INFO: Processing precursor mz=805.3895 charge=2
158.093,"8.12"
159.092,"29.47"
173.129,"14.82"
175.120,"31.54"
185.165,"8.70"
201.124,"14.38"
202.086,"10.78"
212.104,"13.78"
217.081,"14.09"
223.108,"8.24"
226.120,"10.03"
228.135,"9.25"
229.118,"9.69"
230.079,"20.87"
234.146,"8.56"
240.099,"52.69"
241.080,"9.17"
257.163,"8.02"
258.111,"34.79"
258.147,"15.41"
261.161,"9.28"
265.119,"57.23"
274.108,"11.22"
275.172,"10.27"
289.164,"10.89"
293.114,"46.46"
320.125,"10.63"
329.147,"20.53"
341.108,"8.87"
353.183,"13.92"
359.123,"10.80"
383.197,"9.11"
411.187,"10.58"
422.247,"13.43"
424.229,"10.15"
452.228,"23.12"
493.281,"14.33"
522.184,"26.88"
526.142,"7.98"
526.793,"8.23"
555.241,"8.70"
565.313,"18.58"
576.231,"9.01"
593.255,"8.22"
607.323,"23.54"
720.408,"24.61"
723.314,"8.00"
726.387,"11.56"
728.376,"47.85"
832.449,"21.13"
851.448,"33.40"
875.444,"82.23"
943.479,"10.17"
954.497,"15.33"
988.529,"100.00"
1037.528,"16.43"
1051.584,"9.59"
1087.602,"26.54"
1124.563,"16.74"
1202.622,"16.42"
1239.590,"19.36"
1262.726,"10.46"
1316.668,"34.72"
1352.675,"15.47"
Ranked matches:
- EQLDSWMLNAFQK (prob. 0.99)
PTMs: none | Elemental formula: C72H108N18O22S | Monoisotopic mass: 1608.7606 Da | Share of listed intensity explained: 29% | Backbone bonds with an ion: 10 of 12 | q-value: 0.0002 | Order not shown by the fragments: E1-Q2, Q12-K13
Fragment ions: immonium W at 159.092 | b2-H2O at 240.099 | b2-NH3 at 241.080 | y2-H2O at 257.163 | b2 at 258.111 | y2-NH3 at 258.147 | y2 at 275.172 | b3-H2O at 353.183 | y3 at 422.247 | y4 at 493.281 | b5-H2O at 555.241 | y5 at 607.323 | y6 at 720.408 | y7 at 851.448 | y8 at 1037.528 | y9 at 1124.563 | y10 at 1239.590 | y11 at 1352.675

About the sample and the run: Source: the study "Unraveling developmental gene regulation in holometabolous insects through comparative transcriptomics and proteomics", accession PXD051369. Organism of origin: Bombyx mori. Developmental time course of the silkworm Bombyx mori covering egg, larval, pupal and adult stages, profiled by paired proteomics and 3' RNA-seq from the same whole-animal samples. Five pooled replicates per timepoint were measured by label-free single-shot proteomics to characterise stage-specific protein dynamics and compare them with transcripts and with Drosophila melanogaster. Digestion protease: trypsin. The spectra come from Orbitrap Exploris 480, and fragmentation was by HCD.